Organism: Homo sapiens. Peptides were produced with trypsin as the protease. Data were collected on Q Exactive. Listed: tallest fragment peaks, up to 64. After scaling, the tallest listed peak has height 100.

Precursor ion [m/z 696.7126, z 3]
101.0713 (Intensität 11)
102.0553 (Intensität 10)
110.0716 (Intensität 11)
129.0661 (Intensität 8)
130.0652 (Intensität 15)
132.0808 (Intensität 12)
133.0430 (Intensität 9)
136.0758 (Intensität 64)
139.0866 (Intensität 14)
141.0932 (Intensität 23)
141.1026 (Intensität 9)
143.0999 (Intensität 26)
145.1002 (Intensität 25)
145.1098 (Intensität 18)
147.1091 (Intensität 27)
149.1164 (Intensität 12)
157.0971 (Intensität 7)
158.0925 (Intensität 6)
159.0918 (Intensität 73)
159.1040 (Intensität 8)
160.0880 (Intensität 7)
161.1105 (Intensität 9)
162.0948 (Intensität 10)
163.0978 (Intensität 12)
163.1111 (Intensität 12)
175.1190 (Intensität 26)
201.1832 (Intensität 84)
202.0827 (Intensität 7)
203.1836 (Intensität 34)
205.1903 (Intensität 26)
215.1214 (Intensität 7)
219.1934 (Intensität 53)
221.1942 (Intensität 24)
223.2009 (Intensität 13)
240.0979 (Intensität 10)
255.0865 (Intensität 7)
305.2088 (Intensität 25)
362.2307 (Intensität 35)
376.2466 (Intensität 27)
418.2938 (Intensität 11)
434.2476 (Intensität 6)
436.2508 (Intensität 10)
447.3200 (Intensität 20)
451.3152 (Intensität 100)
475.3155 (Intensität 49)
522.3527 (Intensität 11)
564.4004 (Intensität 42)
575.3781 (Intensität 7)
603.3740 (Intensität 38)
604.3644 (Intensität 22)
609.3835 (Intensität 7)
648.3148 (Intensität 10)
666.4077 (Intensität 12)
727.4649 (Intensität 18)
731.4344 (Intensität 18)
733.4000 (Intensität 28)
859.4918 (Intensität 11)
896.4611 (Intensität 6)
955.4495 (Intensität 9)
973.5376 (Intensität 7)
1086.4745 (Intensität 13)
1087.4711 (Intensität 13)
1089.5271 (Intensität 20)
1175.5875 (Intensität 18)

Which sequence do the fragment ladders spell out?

Since the precursor at m/z 696.7126 has charge 3+, its neutral mass is 2087.116 Da.

From a start of water plus a proton (19.018), the y ions read from the C-terminal end:
y1 451.3152: +432.2974 = K(+304.21)
y2 564.4004: +113.0852 = L/I
y3 727.4649: +163.0645 = Y
From: last y ion; to: whole peptide (MH+); difference: 1360.66 = an unresolved gap

b series, read from the N-terminus, starting from a proton (1.007):
b1 362.2307: +361.2234 = G with the terminal +304.21
b2 475.3155: +113.0848 = L/I
b3 603.3740: +128.0585 = Q
b4 731.4344: +128.0604 = Q
b5 859.4918: +128.0574 = Q
b6 973.5376: +114.0458 = N
b8 1175.5875: +202.0499 = a mass that would fit D + S

The complement of y 727.4649 lies 186.08 from b 1175.5875: W

These singly charged ions give only part of the sequence: (+304.21)-GLQQQN[202.0499]WYLK(+304.21). L = Leu or Ile.

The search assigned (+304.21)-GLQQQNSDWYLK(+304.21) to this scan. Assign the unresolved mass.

Gap 202.0499 -> SD (202.059)
The whole peptide comes to 2087.126 Da, against 2087.116 measured.

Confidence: high, 99%
Interpreted peaks:
101.0713 → Q immonium
136.0758 → Y immonium
159.0918 → W immonium
305.2088 → cleaved tag
362.2307 → b1
447.3200 → a2
451.3152 → y1
475.3155 → b2
564.4004 → y2
575.3781 → a3
603.3740 → b3
727.4649 → y3
731.4344 → b4
859.4918 → b5
973.5376 → b6
1175.5875 → b8